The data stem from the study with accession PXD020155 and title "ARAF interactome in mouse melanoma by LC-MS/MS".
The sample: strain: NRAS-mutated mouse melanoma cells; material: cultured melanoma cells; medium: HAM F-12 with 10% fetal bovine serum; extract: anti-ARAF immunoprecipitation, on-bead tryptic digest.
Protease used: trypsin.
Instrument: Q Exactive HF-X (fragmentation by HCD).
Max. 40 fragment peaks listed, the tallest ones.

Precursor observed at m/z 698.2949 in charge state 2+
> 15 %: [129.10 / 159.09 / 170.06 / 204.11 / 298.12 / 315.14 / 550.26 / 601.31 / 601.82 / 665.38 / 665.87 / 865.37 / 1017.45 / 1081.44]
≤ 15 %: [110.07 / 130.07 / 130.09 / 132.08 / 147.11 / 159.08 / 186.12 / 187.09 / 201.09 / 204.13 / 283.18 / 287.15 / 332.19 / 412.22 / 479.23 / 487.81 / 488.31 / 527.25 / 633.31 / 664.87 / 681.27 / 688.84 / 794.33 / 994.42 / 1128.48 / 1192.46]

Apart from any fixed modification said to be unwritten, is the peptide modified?
Yes - oxidation on M9.

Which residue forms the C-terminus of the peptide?
Lysine [K].

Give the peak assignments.
147.11 → y1 +K
204.13 → y2 +G
332.19 → y3 +Q
479.23 → y4 +M(ox)
550.26 → y5 +A
794.33 → y7 +ED
865.37 → y8 +A
994.42 → y9 +E
1081.44 → y10 +S
315.14 → b2 +WQ
1192.46 → b10
129.10 → y1-H2O
130.09 → y1-NH3
186.12 → y2-H2O
1017.45 → y10-CH4SO
298.12 → b2-NH3
287.15 → a2
201.09 → internal EA
159.09 → imm. W

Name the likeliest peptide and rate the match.
1. WQSEAEDAM(ox)QGK [near certain]

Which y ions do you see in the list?
y1, y2, y3, y4, y5, y7, y8, y9 and y10.

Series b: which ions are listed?
b2 and b10.

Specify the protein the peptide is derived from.
HECT domain E3 ubiquitin protein ligase 4 (Hectd4, E9Q2E4), residues 1391 to 1402.